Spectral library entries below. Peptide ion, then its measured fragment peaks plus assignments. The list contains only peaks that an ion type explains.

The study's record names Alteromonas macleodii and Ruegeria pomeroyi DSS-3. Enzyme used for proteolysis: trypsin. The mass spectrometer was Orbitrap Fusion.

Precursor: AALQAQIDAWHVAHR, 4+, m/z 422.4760
158.092;0.17 <y1-NH3>,
159.092;0.53 <immonium W>,
175.119;1.00 <y1>,
310.175;0.20 <y5^2+>,
312.178;0.10 <y2>,
383.215;0.30 <y3>,
403.214;0.15 <y6^2+>,
482.283;0.47 <y4>,
496.247;0.24 <y8^2+>,
619.341;0.37 <y5>
How sure: 99%

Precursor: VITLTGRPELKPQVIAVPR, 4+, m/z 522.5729
157.133;0.15 <IA-CO internal>,
175.119;0.17 <y1>,
185.130;0.06 <IA internal>,
185.165;1.00 <a2>,
187.144;0.58 <IT-CO internal>,
198.123;0.08 <PQ-CO internal>,
199.108;0.09 <PE-CO internal>,
213.159;0.27 <b2>,
215.139;0.18 <IT internal>,
226.118;0.38 <PQ internal>,
227.102;0.17 <PE internal>,
255.145;0.19 <y2-NH3>,
272.172;0.17 <y2>,
325.187;0.18 <PQV internal>,
371.238;0.08 <y3>,
431.761;0.10 <y8-NH3^2+>,
440.275;0.40 <y8^2+>,
442.276;0.33 <y4>,
554.333;0.14 <y15^3+>,
555.361;0.58 <y5>,
592.027;0.13 <y16^3+>,
625.710;0.63 <y17^3+>,
654.432;0.49 <y6>,
663.405;0.07 <y18^3+>,
673.907;0.06 <y12^2+>,
765.465;0.07 <y7-NH3>,
830.995;0.22 <y15^2+>,
879.540;0.50 <y8>,
887.533;0.06 <y16^2+>
How sure: 99%

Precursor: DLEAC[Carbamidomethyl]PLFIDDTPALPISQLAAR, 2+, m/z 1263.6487
175.119;0.12 <y1>,
183.149;0.12 <PL-CO internal>,
201.123;0.14 <a2>,
211.144;0.10 <PL internal>,
229.118;0.15 <b2>,
232.074;0.07 <AC[Carbamidomethyl] internal>,
317.192;0.11 <y3>,
358.160;0.28 <b3>,
358.210;0.11 <PLF internal>,
371.172;0.10 <C[Carbamidomethyl]PL internal>,
429.196;0.28 <b4>,
586.323;0.16 <PLFID internal>,
589.224;0.10 <b5>,
645.369;0.12 <y6>,
855.504;1.00 <y8>,
1136.673;0.93 <y11>,
1237.719;0.29 <y12>,
1352.748;0.27 <y13>,
1467.774;0.61 <y14>,
1580.868;0.59 <y15>,
1727.934;0.41 <y16>,
1938.048;0.66 <y18>
How sure: 99%